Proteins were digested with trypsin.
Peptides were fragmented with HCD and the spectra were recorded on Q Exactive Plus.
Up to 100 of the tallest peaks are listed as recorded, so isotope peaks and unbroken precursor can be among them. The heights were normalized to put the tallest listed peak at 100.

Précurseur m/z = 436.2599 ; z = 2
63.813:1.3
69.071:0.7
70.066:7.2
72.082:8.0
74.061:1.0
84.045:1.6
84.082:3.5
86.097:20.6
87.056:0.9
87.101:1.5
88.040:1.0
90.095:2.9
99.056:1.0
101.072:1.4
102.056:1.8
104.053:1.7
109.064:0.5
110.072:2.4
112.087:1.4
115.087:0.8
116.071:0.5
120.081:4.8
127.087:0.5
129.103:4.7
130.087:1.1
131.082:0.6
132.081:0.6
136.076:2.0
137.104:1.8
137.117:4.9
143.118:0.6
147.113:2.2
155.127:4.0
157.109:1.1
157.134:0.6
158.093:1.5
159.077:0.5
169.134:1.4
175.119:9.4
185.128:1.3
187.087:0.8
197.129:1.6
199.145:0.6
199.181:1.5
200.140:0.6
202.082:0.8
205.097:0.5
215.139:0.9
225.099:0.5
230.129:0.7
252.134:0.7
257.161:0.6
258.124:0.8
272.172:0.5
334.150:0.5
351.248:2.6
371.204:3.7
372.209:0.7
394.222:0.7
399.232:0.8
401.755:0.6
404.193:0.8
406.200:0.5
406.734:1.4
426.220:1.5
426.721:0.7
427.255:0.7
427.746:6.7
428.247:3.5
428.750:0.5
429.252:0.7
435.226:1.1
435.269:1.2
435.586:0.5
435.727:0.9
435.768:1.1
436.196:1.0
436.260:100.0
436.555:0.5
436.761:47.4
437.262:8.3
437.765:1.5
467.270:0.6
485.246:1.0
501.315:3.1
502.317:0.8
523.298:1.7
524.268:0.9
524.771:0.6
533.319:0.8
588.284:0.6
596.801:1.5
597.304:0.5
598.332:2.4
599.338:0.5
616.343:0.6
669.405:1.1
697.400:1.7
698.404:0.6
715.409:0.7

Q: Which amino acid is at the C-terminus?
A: It is arginine (R).

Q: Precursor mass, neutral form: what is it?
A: Result 870.505 Da; calc: (m/z − 1.00728) × 2.

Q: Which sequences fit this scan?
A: RVDNLVR
Estimated probability: 99%

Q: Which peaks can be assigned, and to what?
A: 175.12 [y1], 501.32 [y4], 616.34 [y5], 715.41 [y6], 371.20 [b3], 485.25 [b4], 598.33 [b5], 697.40 [b6], 157.11 [y1-H2O], 158.09 [y1-NH3], 257.16 [y2-NH3], 669.41 [a6], 427.26 [p-H2O 2+], 427.75 [p-NH3 2+], 436.26 [p 2+], 72.08 [immonium V], 86.10 [immonium L/I], 87.06 [immonium N], 88.04 [immonium D], 112.09 [immonium R-NH3], 87.10 [immonium L/I iso1], 372.21 [b3 iso1], 428.25 [p-NH3 2+ iso1], 428.75 [p-NH3 2+ iso2], 436.76 [p 2+ iso1], 437.26 [p 2+ iso2], 437.77 [p 2+ iso3], 502.32 [y4 iso1], 599.34 [b5 iso1], 698.40 [b6 iso1]

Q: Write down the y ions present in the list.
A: y1, y4, y5 and y6.